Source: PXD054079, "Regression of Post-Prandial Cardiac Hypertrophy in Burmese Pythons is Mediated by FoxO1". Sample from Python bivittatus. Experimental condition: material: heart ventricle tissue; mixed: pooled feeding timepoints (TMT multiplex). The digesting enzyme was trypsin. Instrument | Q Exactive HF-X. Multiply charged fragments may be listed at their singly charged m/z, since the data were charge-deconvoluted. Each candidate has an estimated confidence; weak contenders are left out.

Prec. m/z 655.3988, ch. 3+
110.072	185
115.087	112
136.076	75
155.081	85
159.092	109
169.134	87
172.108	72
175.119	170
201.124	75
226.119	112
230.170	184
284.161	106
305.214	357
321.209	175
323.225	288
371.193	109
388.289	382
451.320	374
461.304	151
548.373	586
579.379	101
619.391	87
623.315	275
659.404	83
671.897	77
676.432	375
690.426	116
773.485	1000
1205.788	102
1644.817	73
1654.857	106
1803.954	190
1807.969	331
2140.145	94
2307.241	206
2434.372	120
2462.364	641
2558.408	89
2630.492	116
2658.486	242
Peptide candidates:
1. STISLAWK[TMTpro]PPQK[TMTpro] [90%]
Formula: C79[13C]14H152N18[15N]4O23
Precursor mass error: -0.3 ppm
Share of listed intensity explained: 34%
Bonds covered: 5 of 11
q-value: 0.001
Taxon: Python bivittatus
Measured neutral mass: 1963.175 Da
Residues the ladder does not order: S1-W7
Annotation: imm(W) at 159.092, b3-18 at 284.161, whole tag at 305.214, b4-18 at 371.193, y1 at 451.320, y2 at 579.379, y3-17 at 659.404, y3 at 676.432, internal AWK[TMTpro] at 690.426, y4 at 773.485, y5 at 1205.788